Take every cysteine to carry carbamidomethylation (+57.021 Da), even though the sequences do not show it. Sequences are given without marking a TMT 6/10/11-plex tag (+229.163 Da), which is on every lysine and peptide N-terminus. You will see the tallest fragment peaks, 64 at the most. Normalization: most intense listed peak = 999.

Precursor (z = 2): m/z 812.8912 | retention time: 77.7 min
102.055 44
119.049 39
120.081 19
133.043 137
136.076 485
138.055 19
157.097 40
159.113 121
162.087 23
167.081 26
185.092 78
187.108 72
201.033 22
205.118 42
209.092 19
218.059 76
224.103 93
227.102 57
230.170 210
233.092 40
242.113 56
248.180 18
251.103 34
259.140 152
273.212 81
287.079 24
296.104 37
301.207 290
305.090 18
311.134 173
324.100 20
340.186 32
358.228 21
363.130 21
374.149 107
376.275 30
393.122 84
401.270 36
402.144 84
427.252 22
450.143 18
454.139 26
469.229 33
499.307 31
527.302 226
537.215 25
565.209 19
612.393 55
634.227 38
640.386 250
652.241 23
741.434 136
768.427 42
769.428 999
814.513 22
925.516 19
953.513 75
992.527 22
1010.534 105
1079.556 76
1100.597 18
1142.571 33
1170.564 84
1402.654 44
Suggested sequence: APELEPSGCYSVS
Chance of being right: 99%
Modified residues: only the fixed ones
Formula: C67[13C]4H110N15[15N]O25S
Error: +1.5 ppm
Matched intensity: 78%
Bond coverage: 8 of 12
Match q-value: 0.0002
Neutral mass: 1623.768 Da
Cleavage: one end was not made by the enzyme
Peak assignments:
m/z 102.055: immonium E
m/z 133.043: immonium C(cam)
m/z 136.076: immonium Y
m/z 157.097: int PS-CO
m/z 167.081: int PS-H2O
m/z 185.092: int PS
m/z 187.108: y2-H2O
m/z 205.118: y2
m/z 209.092: int PE-H2O
m/z 218.059: int GC
m/z 224.103: int PSG-H2O
m/z 227.102: int PE
m/z 230.170: whole tag
m/z 233.092: int YS-H2O
m/z 242.113: int PSG
m/z 251.103: int YS
m/z 273.212: a1
m/z 287.079: int SGC-H2O
m/z 296.104: int CY-CO
m/z 301.207: b1
m/z 305.090: int SGC
m/z 324.100: int CY
m/z 340.186: int PEL
m/z 402.144: int PSGC
m/z 469.229: int PELE
m/z 499.307: a3
m/z 527.302: b3
m/z 565.209: int PSGCY
m/z 612.393: a4
m/z 640.386: b4
m/z 652.241: int PSGCYS
m/z 741.434: a5
m/z 769.428: b5
m/z 925.516: a7
m/z 953.513: b7
m/z 992.527: b8-H2O
m/z 1010.534: b8
m/z 1142.571: a9
m/z 1170.564: b9
m/z 1402.654: b11-H2O

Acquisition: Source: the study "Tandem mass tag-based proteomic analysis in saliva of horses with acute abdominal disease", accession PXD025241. Organism of origin: Equus caballus. Saliva collected by Salivette; acetone precipitation, DTT reduction, iodoacetamide alkylation, trypsin digestion, TMT 6-plex labelling with pooled internal standard; nano-LC (UltiMate 3000 RSLCnano) with Q Exactive Plus MS/MS. Sample details: material: saliva; mixed conditions: acute abdominal disease and healthy horses with pooled internal standard. The protein sample was treated with trypsin for digestion. Instrument = Q Exactive Plus.